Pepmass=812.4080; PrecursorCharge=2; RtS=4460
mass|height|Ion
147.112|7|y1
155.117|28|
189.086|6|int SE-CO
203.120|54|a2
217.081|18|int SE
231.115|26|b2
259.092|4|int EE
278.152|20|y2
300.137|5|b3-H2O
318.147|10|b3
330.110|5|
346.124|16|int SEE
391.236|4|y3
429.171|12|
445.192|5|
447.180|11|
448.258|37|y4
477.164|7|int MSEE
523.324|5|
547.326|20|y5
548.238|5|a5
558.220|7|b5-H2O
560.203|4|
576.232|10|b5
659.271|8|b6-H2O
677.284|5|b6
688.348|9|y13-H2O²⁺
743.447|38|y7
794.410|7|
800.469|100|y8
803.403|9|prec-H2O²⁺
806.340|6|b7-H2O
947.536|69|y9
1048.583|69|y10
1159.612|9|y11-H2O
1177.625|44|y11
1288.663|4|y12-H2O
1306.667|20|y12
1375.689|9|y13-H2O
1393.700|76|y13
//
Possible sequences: {"VMSEETFGPVVGIMK": "99%"}
Modifications: none; Theoretical neutral mass: 1622.8048 Da; Precursor mass error: -2.1 ppm; Explained intensity: 91%; Cleavages seen: 12 of 14; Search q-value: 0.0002; Measured neutral mass: 1622.801 Da

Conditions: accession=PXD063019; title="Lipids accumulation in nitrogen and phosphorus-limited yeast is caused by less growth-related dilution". The study covers Yarrowia lipolytica and Rhodotorula toruloides. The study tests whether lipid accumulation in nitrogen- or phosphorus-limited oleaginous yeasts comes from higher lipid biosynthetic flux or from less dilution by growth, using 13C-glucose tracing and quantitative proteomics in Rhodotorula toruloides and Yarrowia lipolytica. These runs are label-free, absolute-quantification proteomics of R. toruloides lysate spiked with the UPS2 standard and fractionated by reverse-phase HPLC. Sample conditions: strain: IFO0880; material: cells; method: label-free data-dependent acquisition, Orbitrap Fusion Lumos. Peptides were generated by digestion with trypsin. The fragments were produced by HCD.